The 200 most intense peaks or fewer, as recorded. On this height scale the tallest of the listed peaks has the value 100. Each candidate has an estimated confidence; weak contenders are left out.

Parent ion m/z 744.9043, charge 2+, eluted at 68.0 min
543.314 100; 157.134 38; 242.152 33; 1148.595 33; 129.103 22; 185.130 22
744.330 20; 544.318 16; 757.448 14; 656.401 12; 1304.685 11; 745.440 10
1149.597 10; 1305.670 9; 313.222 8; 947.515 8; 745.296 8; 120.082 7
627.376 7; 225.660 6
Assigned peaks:
543.314 y5
157.134 a2
242.152 b3
1148.595 y10
129.103 y1-H2O
185.130 b2
544.318 y5+i
757.448 y7
656.401 y6
1304.685 y12
1149.597 y10+i
947.515 y8
Likeliest peptide: AIGVSNW[+3.9949]TIPGLEK
Probability: 90%
Mods: oxidation to kynurenine on W7
Calculated monoisotopic mass: 1487.7984 Da
Intensity explained: 81%
Bond coverage: 7 of 13
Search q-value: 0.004
Protein: D-xylose reductase [NAD(P)H] (AO090003001045, Q2UJW6)
Residues: 165-178
Order taken from the database: A1-I2, S5-N6, P10-K14

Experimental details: Organisms in this study: Lathyrus oleraceus and Aspergillus oryzae RIB40. The sample: material: aqueous extract of colonized pea; time: 7 days; medium: whole yellow pea (solid-state fermentation). The protein sample was treated with trypsin for digestion. Mass spectrometer used: Orbitrap Exploris 480.